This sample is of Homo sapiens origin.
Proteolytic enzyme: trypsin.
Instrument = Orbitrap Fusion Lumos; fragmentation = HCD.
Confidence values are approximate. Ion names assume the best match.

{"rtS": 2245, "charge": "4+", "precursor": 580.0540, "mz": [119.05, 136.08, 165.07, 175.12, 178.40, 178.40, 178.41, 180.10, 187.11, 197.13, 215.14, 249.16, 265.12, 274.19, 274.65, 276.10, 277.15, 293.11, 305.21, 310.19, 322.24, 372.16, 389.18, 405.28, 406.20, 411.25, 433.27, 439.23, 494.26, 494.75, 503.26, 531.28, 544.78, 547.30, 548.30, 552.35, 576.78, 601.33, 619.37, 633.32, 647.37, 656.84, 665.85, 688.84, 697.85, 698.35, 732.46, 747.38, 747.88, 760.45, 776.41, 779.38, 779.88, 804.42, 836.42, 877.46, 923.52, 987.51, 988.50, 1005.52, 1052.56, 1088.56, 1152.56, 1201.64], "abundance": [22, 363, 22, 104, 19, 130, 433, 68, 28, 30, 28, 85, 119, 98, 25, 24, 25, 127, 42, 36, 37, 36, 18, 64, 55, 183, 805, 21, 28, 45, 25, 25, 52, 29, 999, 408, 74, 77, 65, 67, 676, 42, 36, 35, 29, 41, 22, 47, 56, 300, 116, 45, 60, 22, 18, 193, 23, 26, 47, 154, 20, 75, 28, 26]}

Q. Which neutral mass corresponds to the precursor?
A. 2316.187 Da [(m/z − 1.00728) × 4].

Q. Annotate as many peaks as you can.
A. y1 +R (175.12); y2 +V (274.19); y3 +H (411.25); y4^2+ +H (274.65); y6 +EV (776.41); y7 +T (877.46); y7^2+ (439.23); y8 +Q (1005.52); y8^2+ (503.26); y9 +M(ox) (1152.56); y9^2+ (576.78); y10^2+ +L (633.32); y11^2+ +E (697.85); y12^2+ +Y (779.38); b1 +(tmtpro)-Q (433.27); b2 +D (548.30); b3 +V (647.37); b4 +L (760.45); b5 +Y (923.52); b6 +E (1052.56); y8-H2O (987.51); y8-NH3 (988.50); y8-H2O^2+ (494.26); y8-NH3^2+ (494.75); y9-CH4SO (1088.56); y9-CH4SO^2+ (544.78); y10-CH4SO (1201.64); y10-CH4SO^2+ (601.33); y11-CH4SO^2+ (665.85); y11-H2O^2+ (688.84); y12-CH4SO^2+ (747.38); b2-NH3 (531.28); a1 (405.28); a3 (619.37); a4 (732.46); internal LY-CO (249.16); internal YE-CO (265.12); internal M(ox)Q (276.10); internal LY (277.15); internal YE (293.11); internal LM(ox)Q (389.18); internal LYE (406.20); imm Y (136.08); whole tag (305.21); y11^2+ isotope (698.35); y12-CH4SO^2+ isotope (747.88); y12^2+ isotope (779.88)

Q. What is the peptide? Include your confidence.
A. (tmtpro)-QDVLYELM(ox)QTEVHHVR
Confidence in the match: near certain
Alternatives: nothing close

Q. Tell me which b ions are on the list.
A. b1, b2, b3, b4, b5 and b6.

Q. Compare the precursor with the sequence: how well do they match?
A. The calculated m/z is 580.0537, so the error is +0.5 ppm.

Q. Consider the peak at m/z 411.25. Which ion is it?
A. The ion observed at m/z 411.25 is y3. It represents the last 3 residues (HVR), charge 1+.

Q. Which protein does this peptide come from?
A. Rho guanine nucleotide exchange factor 18 (ARHGEF18, Q6ZSZ5), residues 449 to 464.